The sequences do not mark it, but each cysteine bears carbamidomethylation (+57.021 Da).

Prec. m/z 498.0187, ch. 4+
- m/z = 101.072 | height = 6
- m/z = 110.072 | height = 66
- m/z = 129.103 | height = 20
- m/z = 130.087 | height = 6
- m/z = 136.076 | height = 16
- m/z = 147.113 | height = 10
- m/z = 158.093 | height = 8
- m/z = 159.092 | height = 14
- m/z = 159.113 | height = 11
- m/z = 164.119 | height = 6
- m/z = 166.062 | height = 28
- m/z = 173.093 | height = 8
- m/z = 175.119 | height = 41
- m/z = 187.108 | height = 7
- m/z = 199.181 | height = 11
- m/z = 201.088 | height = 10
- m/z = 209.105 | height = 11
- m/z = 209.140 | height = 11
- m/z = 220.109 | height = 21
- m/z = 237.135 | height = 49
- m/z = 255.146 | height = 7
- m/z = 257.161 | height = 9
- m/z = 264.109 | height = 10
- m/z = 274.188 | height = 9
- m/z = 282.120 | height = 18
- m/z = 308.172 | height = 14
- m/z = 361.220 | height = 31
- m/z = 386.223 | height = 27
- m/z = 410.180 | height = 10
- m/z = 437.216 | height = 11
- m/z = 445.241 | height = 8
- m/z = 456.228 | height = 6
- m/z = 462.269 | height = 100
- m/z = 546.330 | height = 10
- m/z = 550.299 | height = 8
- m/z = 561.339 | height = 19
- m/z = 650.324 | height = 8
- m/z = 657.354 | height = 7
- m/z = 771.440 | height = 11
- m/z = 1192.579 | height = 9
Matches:
1. VHAEIAQHKVDEAVTSVR (near certain, 99%)
Mods: none | Chemical formula: C85H141N27O28 | Error: +0.9 ppm | Explained intensity: 63% | Bonds covered: 9 of 17 | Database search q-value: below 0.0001 | Protein match: MICOS complex subunit (NCU02064, Q7SEZ9) | Protein positions: 252-269 | Organism: Neurospora crassa | Observed mass: 1988.046 Da
Peak identities: 462.269 y4, 110.072 immonium H, 237.135 b2, 175.119 y1, 361.220 y3, 561.339 y5, 308.172 b3, 159.113 internal SV-CO, 209.140 a2, 437.216 b4, 209.105 internal HA, 201.088 internal AE, 257.161 y2-NH3, 274.188 y2, 158.093 y1-NH3, 445.241 y4-NH3, 173.093 internal AE-CO, 550.299 b5, 187.108 internal SV, 101.072 immonium Q

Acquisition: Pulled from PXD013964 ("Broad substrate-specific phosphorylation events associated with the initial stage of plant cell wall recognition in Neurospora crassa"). In terms of species, the sample is from Neurospora crassa. The sample: strain: FGSC 2489; genotype: wild type; medium: Vogel's salts, pre-grown on 2% sucrose; treatment: D-xylose; dose: 2 mM; time: 2 minute. The digestion used trypsin. Instrument = Q Exactive.